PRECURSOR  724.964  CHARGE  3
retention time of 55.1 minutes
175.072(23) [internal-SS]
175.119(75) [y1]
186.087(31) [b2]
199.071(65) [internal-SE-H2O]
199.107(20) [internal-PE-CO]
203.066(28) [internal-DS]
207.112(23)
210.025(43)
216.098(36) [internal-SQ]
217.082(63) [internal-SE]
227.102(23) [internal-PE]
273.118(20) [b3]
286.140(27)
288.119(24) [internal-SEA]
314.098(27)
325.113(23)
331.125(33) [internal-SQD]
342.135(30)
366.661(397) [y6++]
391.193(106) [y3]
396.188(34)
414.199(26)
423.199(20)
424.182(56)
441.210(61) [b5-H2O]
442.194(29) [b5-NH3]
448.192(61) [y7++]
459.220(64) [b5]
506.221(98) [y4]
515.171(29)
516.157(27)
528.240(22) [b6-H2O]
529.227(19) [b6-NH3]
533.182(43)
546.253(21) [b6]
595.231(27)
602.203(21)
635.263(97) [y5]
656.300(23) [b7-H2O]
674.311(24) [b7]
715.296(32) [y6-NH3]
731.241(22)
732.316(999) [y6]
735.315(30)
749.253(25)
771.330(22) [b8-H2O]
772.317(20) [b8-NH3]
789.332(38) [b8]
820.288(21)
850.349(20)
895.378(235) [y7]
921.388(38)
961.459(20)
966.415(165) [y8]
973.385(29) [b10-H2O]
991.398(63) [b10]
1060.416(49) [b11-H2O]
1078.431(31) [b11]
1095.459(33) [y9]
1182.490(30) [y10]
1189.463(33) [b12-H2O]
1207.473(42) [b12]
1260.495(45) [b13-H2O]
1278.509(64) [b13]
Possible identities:
#1 QGSSVSQDSDSEAYPEDSER (prob. 99%)
Modifications: none; Formula: C85H129N25O42; Backbone bonds with an ion: 15 of 19; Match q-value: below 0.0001; From protein: Filaggrin (FLG, P20930); Protein positions: 3859-3878; Organism: Homo sapiens

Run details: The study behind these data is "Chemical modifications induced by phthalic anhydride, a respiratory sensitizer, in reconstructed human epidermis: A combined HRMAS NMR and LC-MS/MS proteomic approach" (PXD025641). The sample originates from Homo sapiens. Sample conditions: material: reconstructed human epidermis. The peptides result from digestion with trypsin. Note that the instrument was Q Exactive HF.